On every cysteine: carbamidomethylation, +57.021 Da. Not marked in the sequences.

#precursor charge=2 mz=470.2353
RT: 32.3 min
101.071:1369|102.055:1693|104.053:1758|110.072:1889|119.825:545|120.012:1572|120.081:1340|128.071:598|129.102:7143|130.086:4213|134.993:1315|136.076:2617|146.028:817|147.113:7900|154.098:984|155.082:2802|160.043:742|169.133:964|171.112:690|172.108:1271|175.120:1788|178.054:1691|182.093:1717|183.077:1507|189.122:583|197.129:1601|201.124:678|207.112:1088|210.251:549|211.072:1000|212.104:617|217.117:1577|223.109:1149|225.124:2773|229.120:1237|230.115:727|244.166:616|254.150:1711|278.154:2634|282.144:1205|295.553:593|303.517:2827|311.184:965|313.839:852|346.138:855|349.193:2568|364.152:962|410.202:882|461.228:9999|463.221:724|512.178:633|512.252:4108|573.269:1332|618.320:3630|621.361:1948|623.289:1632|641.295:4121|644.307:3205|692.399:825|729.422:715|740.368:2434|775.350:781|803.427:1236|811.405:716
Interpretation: QAVEYAMK [99%]
Formula: C41H66N10O13S
Share of listed intensity explained: 61%
Backbone bonds with an ion: 7 of 7
Measured neutral mass: 938.456 Da
Marked peaks: 101.071 a1, 102.055 immonium E, 104.053 immonium M, 129.102 y1-H2O, 130.086 y1-NH3, 136.076 immonium Y, 147.113 y1, 171.112 internal-AV, 172.108 a2, 182.093 b2-H2O, 183.077 b2-NH3, 201.124 internal-VE-CO, 229.120 internal-VE, 278.154 y2, 282.144 b3-NH3, 346.138 internal-EYA-H2O, 349.193 y3, 364.152 internal-EYA, 410.202 b4-H2O, 461.228 precursor-H2O 2+, 463.221 internal-AVEY, 512.252 y4, 573.269 b5-H2O, 623.289 y5-H2O, 641.295 y5, 644.307 b6-H2O, 740.368 y6, 775.350 b7-H2O, 811.405 y7

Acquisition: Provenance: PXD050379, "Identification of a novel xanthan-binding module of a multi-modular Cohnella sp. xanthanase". Sample source (organism): Cohnella sp. The sample: strain: 56 VKM B-36720; genome: JAZDQE000000000; material: culture supernatant (secretome); extract: in-gel tryptic digest. Enzyme used for proteolysis: trypsin. The peptide ions were fragmented by HCD; the mass spectrometer was Q Exactive HF.